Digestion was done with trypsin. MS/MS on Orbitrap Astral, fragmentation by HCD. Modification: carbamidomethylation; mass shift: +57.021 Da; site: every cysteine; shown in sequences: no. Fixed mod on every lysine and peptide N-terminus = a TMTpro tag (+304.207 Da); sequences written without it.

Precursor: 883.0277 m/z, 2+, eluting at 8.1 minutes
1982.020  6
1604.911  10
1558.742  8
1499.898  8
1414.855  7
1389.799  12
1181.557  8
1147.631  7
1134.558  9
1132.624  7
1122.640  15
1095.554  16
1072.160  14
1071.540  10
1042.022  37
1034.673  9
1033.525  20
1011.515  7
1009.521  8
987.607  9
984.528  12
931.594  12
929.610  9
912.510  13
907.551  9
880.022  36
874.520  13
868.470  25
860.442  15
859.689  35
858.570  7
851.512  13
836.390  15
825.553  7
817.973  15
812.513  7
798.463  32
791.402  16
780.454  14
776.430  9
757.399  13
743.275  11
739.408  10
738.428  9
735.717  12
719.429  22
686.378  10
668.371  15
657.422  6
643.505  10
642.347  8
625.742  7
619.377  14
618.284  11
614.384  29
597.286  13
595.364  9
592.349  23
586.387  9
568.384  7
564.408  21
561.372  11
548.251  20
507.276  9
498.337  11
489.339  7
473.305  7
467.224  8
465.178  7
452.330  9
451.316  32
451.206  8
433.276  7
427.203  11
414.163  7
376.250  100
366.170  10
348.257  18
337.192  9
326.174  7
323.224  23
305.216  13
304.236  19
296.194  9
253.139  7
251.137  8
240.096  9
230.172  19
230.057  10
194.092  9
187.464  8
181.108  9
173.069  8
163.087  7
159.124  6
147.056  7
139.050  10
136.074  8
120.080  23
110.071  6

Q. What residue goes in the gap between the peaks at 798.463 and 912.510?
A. Gap of 114.047 observed, consistent with residue mass 114.043 for asparagine (N).

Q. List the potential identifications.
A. APLGPLNPSYK
Reliability: 99%

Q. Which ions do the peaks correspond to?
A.
  451.316 y1
  614.384 y2
  798.463 y4
  912.510 y5
  1122.640 y7
  1389.799 y10
  376.250 b1
  473.305 b2
  586.387 b3
  780.454 y4-H2O
  568.384 b3-H2O
  348.257 a1
  874.520 parent-NH3^2
  136.074 imm(Y)